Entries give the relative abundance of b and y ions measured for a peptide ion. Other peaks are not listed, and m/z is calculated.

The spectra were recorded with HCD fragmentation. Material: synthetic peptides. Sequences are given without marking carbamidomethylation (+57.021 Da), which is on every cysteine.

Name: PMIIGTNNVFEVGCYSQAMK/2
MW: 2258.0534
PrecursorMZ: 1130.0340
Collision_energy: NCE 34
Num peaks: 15
147.11 127 y1
229.10 999 b2
278.15 109 y2
342.18 638 b3
349.19 94 y3
455.27 107 b4
564.28 176 y5
727.34 108 y6
887.38 99 y7
944.40 454 y8
1043.46 250 y9
1172.51 221 y10
1319.58 346 y11
1418.64 89 y12
1804.80 97 y16

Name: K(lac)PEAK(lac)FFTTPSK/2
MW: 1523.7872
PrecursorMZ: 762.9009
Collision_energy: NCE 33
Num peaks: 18
147.11 433 y1
234.14 244 y2
298.18 273 b2
331.20 999 y3
427.22 398 b3
432.25 202 y4
498.26 287 b4
533.29 123 y5
662.84 420 y11++
680.36 225 y6
698.37 209 b5
827.43 275 y7
845.44 109 b6
992.51 93 b7
1027.55 159 y8
1098.58 213 y9
1227.63 275 y10
1324.68 273 y11

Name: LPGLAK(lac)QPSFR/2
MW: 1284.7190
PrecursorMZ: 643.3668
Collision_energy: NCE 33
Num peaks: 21
175.12 266 y1
211.14 99 b2
268.17 375 b3
322.19 22 y2
381.25 53 b4
409.22 31 y3
417.73 24 y6++
452.29 24 b5
453.25 16 y7++
506.27 535 y4
509.79 21 y8++
586.82 999 y10++
634.33 326 y5
652.40 39 b6
780.46 24 b7
834.45 574 y6
905.48 713 y7
1018.57 157 y8
1075.59 710 y9
1111.61 16 b10
1172.64 176 y10

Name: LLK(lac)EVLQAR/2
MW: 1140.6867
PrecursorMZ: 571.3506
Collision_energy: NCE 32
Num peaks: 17
175.12 337 y1
227.18 234 b2
246.16 157 y2
293.69 11 y5++
374.21 163 y3
427.29 304 b3
458.27 198 y7++
484.29 3 b8++
487.30 447 y4
514.81 65 y8++
556.33 41 b4
586.37 504 y5
655.40 91 b5
715.41 999 y6
896.55 26 b7
915.53 734 y7
1028.61 83 y8

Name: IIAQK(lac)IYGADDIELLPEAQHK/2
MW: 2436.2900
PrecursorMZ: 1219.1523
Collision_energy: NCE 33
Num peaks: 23
147.11 14 y1
227.18 173 b2
284.17 145 y2
298.21 70 b3
412.23 40 y3
426.27 86 b4
483.27 132 y4
612.31 28 y5
626.39 283 b5
709.36 999 y6
739.47 66 b6
822.45 180 y7
935.53 97 y8
1030.59 10 b9
1064.57 73 y9
1177.66 91 y10
1260.65 13 b11
1292.68 67 y11
1407.71 87 y12
1478.75 40 y13
1535.77 175 y14
1698.83 235 y15
1811.92 68 y16

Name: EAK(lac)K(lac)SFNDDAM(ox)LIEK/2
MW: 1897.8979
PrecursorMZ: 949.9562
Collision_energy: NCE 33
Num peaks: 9
147.11 202 y1
276.16 130 y2
401.20 412 b3
502.32 143 y4
950.45 999 y8
1064.49 106 b8
1064.49 106 y9
1211.56 146 y10
1298.59 408 y11

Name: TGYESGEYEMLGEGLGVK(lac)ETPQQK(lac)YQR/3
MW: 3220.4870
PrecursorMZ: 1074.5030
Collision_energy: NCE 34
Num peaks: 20
175.12 289 y1
303.18 111 y2
322.14 56 b3
451.18 80 b4
466.24 160 y3
510.27 171 y7++
538.21 68 b5
666.36 114 y4
724.28 52 b7
794.42 125 y5
887.34 66 b8
922.47 84 y6
1016.38 54 b9
1019.53 999 y7
1120.57 376 y8
1147.42 95 b10
1249.62 416 y20++
1249.62 416 y9
1449.73 282 y10
1605.82 106 y12

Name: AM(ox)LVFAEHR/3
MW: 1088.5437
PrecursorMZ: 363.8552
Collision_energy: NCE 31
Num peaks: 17
156.59 85 y2++
175.12 657 y1
219.08 454 b2
256.63 71 y4++
312.18 480 y2
330.17 464 y5++
332.16 74 b3
379.70 302 y6++
431.23 31 b4
436.24 159 y7++
441.22 412 y3
509.76 9 y8++
512.26 559 y4
578.30 33 b5
659.33 999 y5
758.39 196 y6
871.48 18 y7

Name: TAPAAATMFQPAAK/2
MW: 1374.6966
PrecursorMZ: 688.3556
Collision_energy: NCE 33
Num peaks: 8
147.11 540 y1
173.09 137 b2
218.15 572 y2
270.14 88 b3
412.22 79 b5
483.26 82 b6
584.30 91 b7
792.41 999 y7

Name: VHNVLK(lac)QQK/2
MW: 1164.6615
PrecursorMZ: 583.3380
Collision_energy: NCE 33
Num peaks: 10
147.11 120 y1
237.13 999 b2
351.18 282 b3
403.23 128 y3
533.80 743 y8++
603.35 276 y4
716.43 348 y5
763.45 86 b6
815.50 261 y6
929.54 929 y7

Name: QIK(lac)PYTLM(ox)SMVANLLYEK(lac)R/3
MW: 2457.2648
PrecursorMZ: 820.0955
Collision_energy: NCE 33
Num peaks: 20
175.12 529 y1
242.15 162 b2
375.24 381 y2
442.27 368 b3
458.76 89 b7++
504.28 288 y3
504.28 288 y7++
532.28 189 b8++
575.79 202 b9++
667.34 840 y4
780.43 917 y5
803.43 214 b6
893.51 399 y6
916.51 358 b7
1007.55 597 y7
1063.55 85 b8
1078.59 999 y8
1177.66 472 y9
1308.70 103 y10
1395.73 167 y11

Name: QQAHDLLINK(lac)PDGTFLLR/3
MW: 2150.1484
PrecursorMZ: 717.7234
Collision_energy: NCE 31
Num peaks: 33
175.12 163 y1
257.12 13 b2
274.68 2 y4++
288.20 66 y2
290.63 7 b5++
328.16 10 b3
347.17 42 b6++
401.29 37 y3
403.71 19 b7++
411.23 15 y7++
459.76 228 y8++
460.25 91 b8++
465.22 8 b4
548.36 58 y4
559.81 57 y9++
580.25 68 b5
616.84 5 y10++
617.33 45 b10++
649.40 23 y5
665.86 9 b11++
693.33 119 b6
706.42 270 y6
806.42 157 b7
821.45 240 y7
875.94 7 b15++
918.50 999 y8
919.50 519 b8
1033.54 166 b9
1118.62 42 y9
1232.66 74 y10
1233.66 70 b10
1345.75 1 y11
1502.76 4 b13

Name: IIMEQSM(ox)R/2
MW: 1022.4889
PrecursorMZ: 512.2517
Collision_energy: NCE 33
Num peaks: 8
175.12 252 y1
227.18 284 b2
409.19 71 y3
455.71 70 y7++
537.24 107 y4
666.29 230 y5
797.33 999 y6
910.41 138 y7

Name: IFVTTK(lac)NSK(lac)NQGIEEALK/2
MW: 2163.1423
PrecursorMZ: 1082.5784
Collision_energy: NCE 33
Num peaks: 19
147.11 468 y1
260.20 147 y2
261.16 999 b2
331.23 223 y3
360.23 175 b3
460.28 210 y4
461.28 127 b4
589.32 420 y5
702.40 103 y6
703.37 81 b11++
759.42 416 y7
887.48 133 y8
1001.53 395 y9
1201.64 254 y10
1288.67 365 y11
1402.72 454 y12
1602.83 153 y13
1703.88 165 y14
1804.93 113 y15